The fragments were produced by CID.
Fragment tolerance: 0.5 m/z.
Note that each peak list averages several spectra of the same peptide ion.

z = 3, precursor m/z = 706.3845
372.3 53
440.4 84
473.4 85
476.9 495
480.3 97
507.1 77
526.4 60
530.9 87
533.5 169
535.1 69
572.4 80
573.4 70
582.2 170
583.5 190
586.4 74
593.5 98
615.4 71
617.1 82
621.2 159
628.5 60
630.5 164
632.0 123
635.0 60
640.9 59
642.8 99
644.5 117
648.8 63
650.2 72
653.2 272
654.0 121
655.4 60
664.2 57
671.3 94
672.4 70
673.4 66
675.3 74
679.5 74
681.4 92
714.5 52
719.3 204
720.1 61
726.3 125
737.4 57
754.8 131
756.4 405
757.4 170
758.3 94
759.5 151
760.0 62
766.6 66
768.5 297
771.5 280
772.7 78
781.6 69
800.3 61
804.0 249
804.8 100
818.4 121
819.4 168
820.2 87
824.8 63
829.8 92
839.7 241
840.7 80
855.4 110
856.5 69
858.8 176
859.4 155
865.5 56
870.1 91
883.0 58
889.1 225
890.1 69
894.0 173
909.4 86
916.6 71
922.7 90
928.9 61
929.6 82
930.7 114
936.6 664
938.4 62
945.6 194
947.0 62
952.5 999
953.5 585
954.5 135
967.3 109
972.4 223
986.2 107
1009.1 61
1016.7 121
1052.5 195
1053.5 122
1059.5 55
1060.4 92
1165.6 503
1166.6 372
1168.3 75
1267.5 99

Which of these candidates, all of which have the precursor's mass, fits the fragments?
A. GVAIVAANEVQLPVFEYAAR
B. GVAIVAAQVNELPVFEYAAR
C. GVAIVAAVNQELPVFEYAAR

GVAIVAAVNQELPVFEYAAR, listed as C. Per candidate, the matched b and y ions number 15 for A, 15 for B and 17 for C.

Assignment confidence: 99%
Annotated peaks:
440.4 b5
476.9 y8++
480.3 y4
582.2 b7
583.5 b12++
632.0 b13++
681.4 b8 or b14++
719.3 y12++
754.8 b15++
756.4 y6
757.4 y6 isotope
768.5 y13++
804.0 y14++
819.4 b16++
839.7 y15++
855.4 y7
856.5 y7 isotope
889.1 y16++
936.6 b18++
945.6 y17++
952.5 y8
953.5 y8 isotope
1052.5 b11
1053.5 b11 isotope
1165.6 b12
1166.6 b12 isotope